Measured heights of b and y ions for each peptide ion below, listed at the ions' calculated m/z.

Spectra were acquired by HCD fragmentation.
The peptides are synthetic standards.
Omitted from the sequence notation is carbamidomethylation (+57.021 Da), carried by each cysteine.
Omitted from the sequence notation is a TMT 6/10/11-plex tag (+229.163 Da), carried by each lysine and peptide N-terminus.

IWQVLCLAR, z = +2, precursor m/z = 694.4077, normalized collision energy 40
175.119 / 0.85 <y1+>
246.156 / 0.10 <y2+>
343.254 / 1.00 <b1+>
359.240 / 0.10 <y3+>
519.271 / 0.12 <y4+>
529.334 / 0.26 <b2+>
632.355 / 0.19 <y5+>
657.392 / 0.60 <b3+>
731.423 / 0.18 <y6+>
756.461 / 0.53 <b4+>
859.482 / 0.23 <y7+>
869.545 / 0.34 <b5+>
1029.575 / 0.20 <b6+>
1045.561 / 0.79 <y8+>
1142.659 / 0.06 <b7+>
1213.696 / 0.08 <b8+>

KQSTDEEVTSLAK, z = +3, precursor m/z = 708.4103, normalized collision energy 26
358.247 / 0.06 <b2++>
376.276 / 0.39 <y1+>
401.763 / 0.06 <b3++>
447.313 / 0.65 <y2+>
452.287 / 0.06 <b4++>
509.800 / 0.68 <b5++>
560.397 / 0.29 <y3+>
574.322 / 0.19 <b6++>
638.843 / 0.68 <b7++>
647.429 / 0.45 <y4+>
688.377 / 1.00 <b8++>
738.901 / 0.52 <b9++>
748.477 / 0.61 <y5+>
782.417 / 0.39 <b10++>
838.959 / 0.32 <b11++>
847.545 / 0.13 <y6+>
874.478 / 0.32 <b12++>
976.588 / 0.06 <y7+>
1105.630 / 0.19 <y8+>
1375.747 / 0.06 <b8+>

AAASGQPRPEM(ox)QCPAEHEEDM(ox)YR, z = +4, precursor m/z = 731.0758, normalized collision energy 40
175.119 / 0.49 <y1+>
301.207 / 0.30 <b1+>
338.182 / 0.20 <y2+>
372.244 / 0.35 <b2+>
443.282 / 0.52 <b3+>
484.777 / 0.37 <b8++>
485.218 / 0.23 <y3+>
498.198 / 0.25 <y7++>
530.314 / 0.53 <b4+>
533.304 / 0.04 <b9++>
562.719 / 0.02 <y8++>
587.335 / 0.43 <b5+>
597.825 / 1.00 <b10++>
598.238 / 0.04 <y9++>
600.245 / 0.11 <y4+>
646.764 / 0.07 <y10++>
671.343 / 0.58 <b11++>
688.658 / 0.06 <b17+++>
715.394 / 0.60 <b6+>
729.287 / 0.26 <y5+>
735.372 / 0.43 <b12++>
774.686 / 0.02 <b19+++>
813.029 / 0.04 <b20+++>
815.387 / 0.36 <b13++>
858.330 / 0.38 <y6+>
899.432 / 0.12 <b15++>
963.954 / 0.19 <b16++>
995.389 / 0.25 <y7+>
1124.431 / 0.09 <y8+>
1194.643 / 0.04 <b10+>
1195.468 / 0.06 <y9+>
1292.521 / 0.10 <y10+>

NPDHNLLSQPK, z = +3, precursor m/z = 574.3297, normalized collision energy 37
237.168 / 0.03 <y2++>
344.213 / 0.05 <b1+>
347.180 / 0.35 <b4++>
376.276 / 0.08 <y1+>
404.201 / 1.00 <b5++>
460.743 / 0.25 <b6++>
473.328 / 0.51 <y2+>
517.285 / 0.02 <b7++>
556.293 / 0.19 <b3+>
560.801 / 0.01 <b8++>
601.387 / 0.02 <y3+>
688.419 / 0.13 <y4+>
693.352 / 0.06 <b4+>
801.503 / 0.05 <y5+>
807.395 / 0.02 <b5+>